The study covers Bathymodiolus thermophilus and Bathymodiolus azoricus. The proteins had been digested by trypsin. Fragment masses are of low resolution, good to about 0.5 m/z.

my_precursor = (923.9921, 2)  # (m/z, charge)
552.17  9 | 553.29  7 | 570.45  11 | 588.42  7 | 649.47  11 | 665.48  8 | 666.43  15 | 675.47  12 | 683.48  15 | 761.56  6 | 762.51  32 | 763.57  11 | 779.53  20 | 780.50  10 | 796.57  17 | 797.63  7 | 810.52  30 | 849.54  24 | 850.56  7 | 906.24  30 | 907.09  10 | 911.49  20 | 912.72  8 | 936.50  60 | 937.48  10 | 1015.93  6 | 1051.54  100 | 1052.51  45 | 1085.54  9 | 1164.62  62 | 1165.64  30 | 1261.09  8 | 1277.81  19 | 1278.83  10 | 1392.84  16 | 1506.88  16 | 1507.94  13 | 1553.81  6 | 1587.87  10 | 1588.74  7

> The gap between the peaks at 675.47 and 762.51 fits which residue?
That is a gap of 87.04, so it matches serine (S) (residue mass 87.03).

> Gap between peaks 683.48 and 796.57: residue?
The observed gap, 113.09, agrees with the residue mass of leucine or isoleucine (L/I), 113.08.

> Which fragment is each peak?
| m/z | ion |
|---|---|
| 588.42 | y5 |
| 675.47 | y6 |
| 762.51 | y7 |
| 849.54 | y8 |
| 936.50 | y9 |
| 1051.54 | y10 |
| 1164.62 | y11 |
| 1277.81 | y12 |
| 1392.84 | y13 |
| 1506.88 | y14 |
| 810.52 | y15 2+ |
| 683.48 | b6 |
| 796.57 | b7 |
| 911.49 | b8 |
| 1085.54 | b10 |
| 1587.87 | b15 |
| 665.48 | b6-H2O |
| 666.43 | b6-NH3 |
| 779.53 | b7-NH3 |
| 570.45 | b5 or y5-H2O |
| 763.57 | y7 isotope |
| 780.50 | b7-NH3 isotope |
| 797.63 | b7 isotope |
| 850.56 | y8 isotope |
| 937.48 | y9 isotope |
| 1052.51 | y10 isotope |
| 1165.64 | y11 isotope |
| 1278.83 | y12 isotope |
| 1507.94 | y14 isotope |
| 1588.74 | b15 isotope |

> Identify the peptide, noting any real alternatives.
#1 LNLNDLLDSSSSTNILK, very strong, 99%

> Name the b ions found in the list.
b6, b7, b8, b10 and b15.

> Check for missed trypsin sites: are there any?
None were missed.

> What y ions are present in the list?
y5, y6, y7, y8, y9, y10, y11, y12, y13, y14 and y15.

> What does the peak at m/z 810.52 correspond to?
The m/z 810.52 peak is y15 2+, meaning the last 15 residues (LNDLLDSSSSTNILK), charge 2+.